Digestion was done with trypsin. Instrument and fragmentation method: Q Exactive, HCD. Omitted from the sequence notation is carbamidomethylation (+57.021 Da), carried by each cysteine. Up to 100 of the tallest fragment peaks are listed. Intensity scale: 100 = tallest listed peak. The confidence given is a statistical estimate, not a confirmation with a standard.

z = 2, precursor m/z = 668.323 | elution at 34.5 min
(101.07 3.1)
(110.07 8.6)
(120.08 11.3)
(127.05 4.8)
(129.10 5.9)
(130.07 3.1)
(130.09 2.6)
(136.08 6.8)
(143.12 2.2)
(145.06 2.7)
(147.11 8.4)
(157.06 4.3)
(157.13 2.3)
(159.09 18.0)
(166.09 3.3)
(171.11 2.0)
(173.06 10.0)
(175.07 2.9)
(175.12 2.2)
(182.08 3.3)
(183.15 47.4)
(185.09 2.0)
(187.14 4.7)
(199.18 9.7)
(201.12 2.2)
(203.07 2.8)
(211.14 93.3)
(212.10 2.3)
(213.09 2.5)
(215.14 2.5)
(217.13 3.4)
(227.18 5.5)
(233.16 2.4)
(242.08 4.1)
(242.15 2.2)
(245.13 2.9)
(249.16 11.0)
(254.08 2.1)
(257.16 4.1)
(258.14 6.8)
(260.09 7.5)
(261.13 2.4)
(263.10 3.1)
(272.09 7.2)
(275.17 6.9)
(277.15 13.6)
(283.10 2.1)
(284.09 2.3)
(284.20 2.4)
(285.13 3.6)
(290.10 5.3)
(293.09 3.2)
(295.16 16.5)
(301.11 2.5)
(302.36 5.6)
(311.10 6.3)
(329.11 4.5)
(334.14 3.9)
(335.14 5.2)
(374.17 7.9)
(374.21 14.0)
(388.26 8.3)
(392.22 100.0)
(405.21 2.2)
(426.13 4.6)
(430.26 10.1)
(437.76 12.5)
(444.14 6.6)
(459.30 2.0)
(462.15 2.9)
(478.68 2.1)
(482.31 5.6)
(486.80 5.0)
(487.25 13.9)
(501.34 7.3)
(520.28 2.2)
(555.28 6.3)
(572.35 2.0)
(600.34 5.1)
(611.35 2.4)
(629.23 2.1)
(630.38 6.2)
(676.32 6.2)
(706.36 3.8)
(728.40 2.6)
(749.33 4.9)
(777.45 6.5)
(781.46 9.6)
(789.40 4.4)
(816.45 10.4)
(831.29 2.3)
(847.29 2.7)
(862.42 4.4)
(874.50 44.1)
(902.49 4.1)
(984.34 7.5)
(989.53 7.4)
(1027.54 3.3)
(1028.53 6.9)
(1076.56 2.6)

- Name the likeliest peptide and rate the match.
  GDSSN(+0.98)PFELIQK
ID confidence: 99%
Runners-up: none close

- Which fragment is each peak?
  147.11 is y(1) | 275.17 is y(2) | 388.26 is y(3) | 501.34 is y(4) | 630.38 is y(5) | 777.45 is y(6) | 874.50 is y(7) | 437.76 is y(7)(2+) | 989.53 is y(8) | 1076.56 is y(9) | 173.06 is b(2) | 260.09 is b(3) | 462.15 is b(5) | 129.10 is y(1)-H2O | 130.09 is y(1)-NH3 | 257.16 is y(2)-H2O | 258.14 is y(2)-NH3 | 242.08 is b(3)-H2O | 329.11 is b(4)-H2O | 444.14 is b(5)-H2O | 145.06 is a(2) | 272.09 is int(DSS-H2O) | 290.10 is int(DSS) | 374.17 is int(PFE) | 487.25 is int(PFEL) | 600.34 is int(PFELI) | 728.40 is int(PFELIQ) | 101.07 is imm Q | 120.08 is imm F

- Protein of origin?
  DUF945 domain-containing protein (JBK99_07375, A0A4V4P5E0), residues 375 to 386; number of other genes with the same peptide: 4.

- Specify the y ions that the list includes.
  y1, y2, y3, y4, y5, y6, y7, y8 and y9.

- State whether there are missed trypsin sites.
  No.